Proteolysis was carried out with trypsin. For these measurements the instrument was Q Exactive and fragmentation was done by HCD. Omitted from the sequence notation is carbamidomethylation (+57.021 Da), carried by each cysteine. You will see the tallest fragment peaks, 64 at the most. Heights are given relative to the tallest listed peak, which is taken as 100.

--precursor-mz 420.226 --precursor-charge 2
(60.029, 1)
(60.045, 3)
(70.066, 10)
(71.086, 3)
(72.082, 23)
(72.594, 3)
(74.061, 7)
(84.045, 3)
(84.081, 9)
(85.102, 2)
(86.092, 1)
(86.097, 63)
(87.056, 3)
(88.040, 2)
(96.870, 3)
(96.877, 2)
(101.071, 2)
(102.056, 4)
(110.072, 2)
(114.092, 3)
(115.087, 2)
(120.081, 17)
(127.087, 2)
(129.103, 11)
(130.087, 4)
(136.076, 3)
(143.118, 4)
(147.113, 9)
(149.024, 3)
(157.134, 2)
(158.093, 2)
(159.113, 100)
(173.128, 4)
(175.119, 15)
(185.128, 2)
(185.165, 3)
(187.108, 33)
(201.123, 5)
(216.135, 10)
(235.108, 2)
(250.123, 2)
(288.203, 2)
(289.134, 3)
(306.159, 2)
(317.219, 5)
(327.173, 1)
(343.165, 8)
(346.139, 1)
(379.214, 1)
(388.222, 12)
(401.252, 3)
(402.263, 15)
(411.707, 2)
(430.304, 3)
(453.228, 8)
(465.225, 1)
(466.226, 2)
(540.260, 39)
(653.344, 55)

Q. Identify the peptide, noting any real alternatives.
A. SVISFMR
P(correct): 0.98

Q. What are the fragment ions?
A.
m/z 60.05: a1
m/z 72.08: immonium V
m/z 86.10: immonium L/I
m/z 120.08: immonium F
m/z 158.09: y1-NH3
m/z 159.11: a2
m/z 173.13: internal IS-CO
m/z 175.12: y1
m/z 187.11: b2
m/z 201.12: internal IS
m/z 235.11: internal SF
m/z 289.13: y2-NH3
m/z 306.16: y2
m/z 327.17: y5++
m/z 453.23: y3
m/z 540.26: y4
m/z 653.34: y5

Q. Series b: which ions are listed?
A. b2.

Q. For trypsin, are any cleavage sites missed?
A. None were missed.

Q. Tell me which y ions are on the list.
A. y1, y2, y3, y4 and y5.

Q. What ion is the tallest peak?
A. The identity of the m/z 159.113 peak is a2: the first 2 residues (SV), charge 1+, minus CO.